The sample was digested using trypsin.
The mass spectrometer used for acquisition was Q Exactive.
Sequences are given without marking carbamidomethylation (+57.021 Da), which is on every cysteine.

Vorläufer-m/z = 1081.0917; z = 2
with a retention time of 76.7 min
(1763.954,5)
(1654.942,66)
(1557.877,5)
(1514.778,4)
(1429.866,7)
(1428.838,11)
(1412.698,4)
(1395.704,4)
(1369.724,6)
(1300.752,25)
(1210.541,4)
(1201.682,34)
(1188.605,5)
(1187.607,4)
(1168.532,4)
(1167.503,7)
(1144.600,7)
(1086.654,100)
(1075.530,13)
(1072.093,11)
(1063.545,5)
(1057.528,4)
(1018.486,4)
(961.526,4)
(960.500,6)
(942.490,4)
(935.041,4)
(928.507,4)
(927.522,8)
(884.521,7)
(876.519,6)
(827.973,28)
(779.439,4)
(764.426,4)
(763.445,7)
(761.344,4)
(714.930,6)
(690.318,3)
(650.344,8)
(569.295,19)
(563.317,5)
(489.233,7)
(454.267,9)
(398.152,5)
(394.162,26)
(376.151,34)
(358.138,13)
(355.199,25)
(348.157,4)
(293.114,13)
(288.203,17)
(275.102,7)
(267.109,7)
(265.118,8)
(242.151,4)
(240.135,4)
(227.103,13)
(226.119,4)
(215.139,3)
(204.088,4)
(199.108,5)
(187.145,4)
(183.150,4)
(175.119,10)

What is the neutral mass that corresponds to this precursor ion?
2160.169 Da, from (m/z − 1.00728) × 2.

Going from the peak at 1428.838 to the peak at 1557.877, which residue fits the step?
The residue matching the gap of 129.039 is glutamate (E), residue mass 129.043.

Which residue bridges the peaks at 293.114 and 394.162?
With a residue mass of 101.048, threonine (T) matches the gap of 101.048.

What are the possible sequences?
EYTLPEKVDPLLLSSTLSR (confidence 99%)

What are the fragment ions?
y1 175.119, y5 563.317, y6 650.344, y8 876.519, y10 1086.654, y11 1201.682, y12 1300.752, y13 1428.838, y13++ 714.930, y14 1557.877, y14++ 779.439, y15 1654.942, y15++ 827.973, y16++ 884.521, y17++ 935.041, b2 293.114, b3 394.162, b8 960.500, b9 1075.530, b2-H2O 275.102, b3-H2O 376.151, b4-H2O 489.233, b8-H2O 942.490, b9-H2O 1057.528, a2 265.118, precursor-H2O++ 1072.093, int TL-CO 187.145, int PE-CO 199.108, int TL 215.139, int PE 227.103, int PEK 355.199, int PEKV 454.267, int PEKVD 569.295

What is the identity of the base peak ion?
It is y10 at m/z 1086.654: the last 10 residues (PLLLSSTLSR), charge 1+.